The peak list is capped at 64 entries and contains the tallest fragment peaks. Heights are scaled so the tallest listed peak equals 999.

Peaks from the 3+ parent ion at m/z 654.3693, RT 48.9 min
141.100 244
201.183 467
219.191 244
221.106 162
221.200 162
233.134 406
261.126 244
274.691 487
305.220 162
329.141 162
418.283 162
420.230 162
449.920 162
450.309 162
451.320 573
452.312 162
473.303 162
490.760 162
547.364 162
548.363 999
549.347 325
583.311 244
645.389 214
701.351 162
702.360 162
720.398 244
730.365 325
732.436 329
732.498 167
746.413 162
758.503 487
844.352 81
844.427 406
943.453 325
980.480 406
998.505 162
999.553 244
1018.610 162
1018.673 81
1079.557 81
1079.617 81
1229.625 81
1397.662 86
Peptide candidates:
1. [iTRAQ8plex]-DYFNVPYPLPK[iTRAQ8plex] 99%
PTMs: an iTRAQ 8-plex tag on the N-terminus and an iTRAQ 8-plex tag on K11
Molecular formula: C81[13C]14H141N19[15N]2O23
Calculated mass: 1960.0920 Da
Precursor error: -3.0 ppm
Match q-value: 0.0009
Residues the ladder does not order: D1-Y2, P6-Y7, P8-L9
Assignments: y(2)^2+ 274.691, y(1) 451.320, y(2) 548.363, b(2) 583.311, b(3) 730.365, y(4) 758.503, b(4) 844.427, y(6) 1018.610

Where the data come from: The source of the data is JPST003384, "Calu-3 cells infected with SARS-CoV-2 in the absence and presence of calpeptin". The material is from Homo sapiens. Conditions of this sample: strain: Calu-3; material: cells. The digesting enzyme was trypsin. Run on TripleTOF 5600.